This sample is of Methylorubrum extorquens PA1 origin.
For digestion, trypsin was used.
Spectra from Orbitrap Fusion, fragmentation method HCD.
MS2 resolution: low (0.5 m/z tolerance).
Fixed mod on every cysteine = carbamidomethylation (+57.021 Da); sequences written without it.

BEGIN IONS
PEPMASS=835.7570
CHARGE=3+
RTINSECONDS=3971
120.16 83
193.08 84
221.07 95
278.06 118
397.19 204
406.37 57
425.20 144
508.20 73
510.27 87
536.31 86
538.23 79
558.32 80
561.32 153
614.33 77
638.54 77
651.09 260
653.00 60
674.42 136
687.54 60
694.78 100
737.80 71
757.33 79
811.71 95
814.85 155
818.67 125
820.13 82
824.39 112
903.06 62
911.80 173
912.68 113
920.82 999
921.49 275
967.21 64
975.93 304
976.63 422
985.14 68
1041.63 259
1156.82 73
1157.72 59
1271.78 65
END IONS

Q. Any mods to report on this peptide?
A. No reportable modification.

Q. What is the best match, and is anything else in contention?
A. GYGFIQPDNGGKDVFVHISAVER
Chance of being right: 99%
Alternatives: nothing close

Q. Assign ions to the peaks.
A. 561.32 is y(5) | 674.42 is y(6) | 406.37 is y(7)++ | 1156.82 is y(10) | 1271.78 is y(11) | 757.33 is y(14)++ | 814.85 is y(15)++ | 920.82 is y(17)++ | 614.33 is y(17)+++ | 694.78 is y(19)+++ | 221.07 is b(2) | 278.06 is b(3) | 425.20 is b(4) | 538.23 is b(5) | 193.08 is a(2) | 397.19 is a(4) | 510.27 is a(5) | 975.93 is y(18)-H2O++ or y(18)-NH3++ | 120.16 is immonium F | 1157.72 is y(10) isotope